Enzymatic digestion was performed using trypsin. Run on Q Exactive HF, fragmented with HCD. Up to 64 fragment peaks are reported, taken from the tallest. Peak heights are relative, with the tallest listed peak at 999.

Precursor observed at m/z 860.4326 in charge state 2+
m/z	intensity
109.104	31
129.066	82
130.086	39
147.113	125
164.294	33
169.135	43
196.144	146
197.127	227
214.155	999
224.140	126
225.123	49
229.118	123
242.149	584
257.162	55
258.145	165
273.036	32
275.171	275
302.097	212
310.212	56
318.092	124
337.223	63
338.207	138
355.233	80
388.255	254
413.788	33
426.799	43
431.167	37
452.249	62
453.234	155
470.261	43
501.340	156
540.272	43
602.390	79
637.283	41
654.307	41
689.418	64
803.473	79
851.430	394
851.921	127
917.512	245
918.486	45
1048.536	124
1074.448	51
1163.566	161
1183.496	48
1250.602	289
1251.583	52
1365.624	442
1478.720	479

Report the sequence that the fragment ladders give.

Precursor m/z = 860.4326, charge = 2+, neutral mass = 1718.851 Da.

y series read C-terminus first; origin at water plus a proton (19.018):
y1 147.113: +128.095 = K
y2 275.171: +128.058 = Q
y3 388.255: +113.084 = L/I
y4 501.340: +113.085 = L/I
y5 602.390: +101.050 = T
y6 689.418: +87.028 = S
y7 803.473: +114.055 = N
y8 917.512: +114.039 = N
y9 1048.536: +131.024 = M
y10 1163.566: +115.030 = D
y11 1250.602: +87.036 = S
y12 1365.624: +115.022 = D
y13 1478.720: +113.096 = L/I
Remaining mass between the last y ion and MH+: 241.14 = perhaps L/I + Q (order unknown)

b ladder from the N-terminus, baseline proton = 1.007:
b2 242.149: +241.142 = perhaps L/I + Q (order unknown)
b3 355.233: +113.084 = L/I
b4 470.261: +115.028 = D

So far the sequence reads {241.142}LDSDMNNSTLLQK, with masses in place of the unread parts. Each L may be isoleucine.

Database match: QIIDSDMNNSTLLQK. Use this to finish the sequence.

241.142 Da is QI, whose residues add up to 241.143.
Peptide mass: 1718.851 Da (calculated).

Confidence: very strong
What each peak is: 130.086: y1-NH3, 147.113: y1, 214.155: a2, 224.140: b2-H2O, 225.123: b2-NH3, 229.118: internal ID, 242.149: b2, 257.162: y2-H2O, 258.145: y2-NH3, 275.171: y2, 318.092: internal DSD, 337.223: b3-H2O, 338.207: b3-NH3, 355.233: b3, 388.255: y3, 452.249: b4-H2O, 453.234: b4-NH3, 470.261: b4, 501.340: y4, 540.272: b5-NH3, 602.390: y5, 654.307: b6-H2O, 689.418: y6, 803.473: y7, 851.430: precursor-H2O(2+), 851.921: precursor-NH3(2+), 917.512: y8, 1048.536: y9, 1163.566: y10, 1250.602: y11, 1365.624: y12, 1478.720: y13